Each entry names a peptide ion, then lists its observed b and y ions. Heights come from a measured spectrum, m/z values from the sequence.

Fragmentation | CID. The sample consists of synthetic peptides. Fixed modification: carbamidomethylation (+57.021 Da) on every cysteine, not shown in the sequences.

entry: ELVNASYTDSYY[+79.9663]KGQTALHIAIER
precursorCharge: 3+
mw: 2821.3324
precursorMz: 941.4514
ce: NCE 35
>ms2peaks
304.16 : 3 y2
342.20 : 1 b3
369.72 : 5 y6^2
417.25 : 4 y3
426.26 : 3 y7^2
456.25 : 2 b4
461.78 : 3 y8^2
488.28 : 16 y4
512.30 : 8 y9^2
527.28 : 4 b5
576.33 : 2 y10^2
601.37 : 17 y5
604.84 : 8 y11^2
614.31 : 1 b6
668.89 : 5 y12^2
738.43 : 27 y6
777.38 : 3 b7
790.40 : 22 y13^2
836.35 : 1 b14^2
851.51 : 17 y7
871.93 : 7 y14^2
878.43 : 6 b8
900.38 : 6 b15^2
915.45 : 66 y15^2
922.55 : 15 y8
950.90 : 1 b16^2
972.96 : 21 y16^2
993.45 : 4 b9
1023.59 : 63 y9
1080.48 : 2 b10
1105.02 : 20 y18^2
1111.49 : 5 b19^2
1148.54 : 100 y19^2
1151.65 : 3 y10
1168.04 : 5 b20^2
1184.05 : 38 y20^2
1203.55 : 2 b21^2
1208.67 : 5 y11
1241.08 : 49 y21^2
1243.55 : 2 b11
1260.10 : 2 b22^2
1290.61 : 17 y22^2
1324.62 : 2 b23^2
1336.77 : 1 y12
1579.80 : 1 y13

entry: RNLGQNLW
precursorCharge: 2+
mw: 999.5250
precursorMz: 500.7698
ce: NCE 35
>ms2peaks
205.10 : 42 y1
271.15 : 3 b2
318.18 : 7 y2
342.18 : 3 b6^2
384.24 : 13 b3
398.72 : 34 b7^2
432.22 : 6 y3
441.26 : 2 b4
560.28 : 1 y4
569.32 : 11 b5
617.30 : 3 y5
683.36 : 12 b6
730.39 : 2 y6
796.44 : 100 b7

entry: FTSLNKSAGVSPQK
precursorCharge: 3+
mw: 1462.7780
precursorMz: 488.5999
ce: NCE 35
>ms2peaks
249.12 : 20 b2
308.18 : 2 y6^2
343.70 : 2 y7^2
372.22 : 3 y3
387.21 : 1 y8^2
389.71 : 2 b7^2
425.23 : 6 b8^2
451.26 : 1 y9^2
459.26 : 13 y4
503.27 : 2 b10^2
508.28 : 8 y10^2
546.79 : 2 b11^2
558.32 : 2 y5
564.82 : 10 y11^2
608.34 : 100 y12^2
615.35 : 17 y6
659.34 : 19 b13^2
686.38 : 3 y7
691.38 : 2 b6
773.42 : 2 y8
778.41 : 1 b7
849.45 : 3 b8

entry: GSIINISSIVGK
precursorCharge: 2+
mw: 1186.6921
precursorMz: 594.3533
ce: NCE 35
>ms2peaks
204.13 : 23 y2
258.14 : 15 b3
303.20 : 27 y3
371.23 : 23 b4
409.24 : 1 y8^2
416.29 : 12 y4
465.78 : 5 y9^2
485.27 : 12 b5
503.32 : 27 y5
522.33 : 20 y10^2
565.84 : 7 y11^2
685.39 : 13 b7
703.43 : 31 y7
772.42 : 4 b8
817.48 : 100 y8
885.50 : 12 b9
930.56 : 49 y9
984.57 : 38 b10
1041.59 : 3 b11
1043.65 : 2 y10

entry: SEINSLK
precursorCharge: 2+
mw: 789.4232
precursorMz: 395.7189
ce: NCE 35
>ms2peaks
147.11 : 2 y1
217.08 : 45 b2
330.17 : 5 b3
347.23 : 2 y3
352.20 : 1 y6^2
444.21 : 1 b4
461.27 : 17 y4
574.36 : 100 y5
644.33 : 1 b6
703.40 : 2 y6

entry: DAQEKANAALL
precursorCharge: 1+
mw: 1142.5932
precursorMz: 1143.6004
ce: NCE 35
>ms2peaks
444.17 : 8 b4
572.34 : 7 y6
643.30 : 19 b6
700.44 : 8 y7
757.35 : 13 b7
828.38 : 28 b8
829.48 : 7 y8
899.42 : 36 b9
957.54 : 2 y9
1012.51 : 100 b10
1028.57 : 24 y10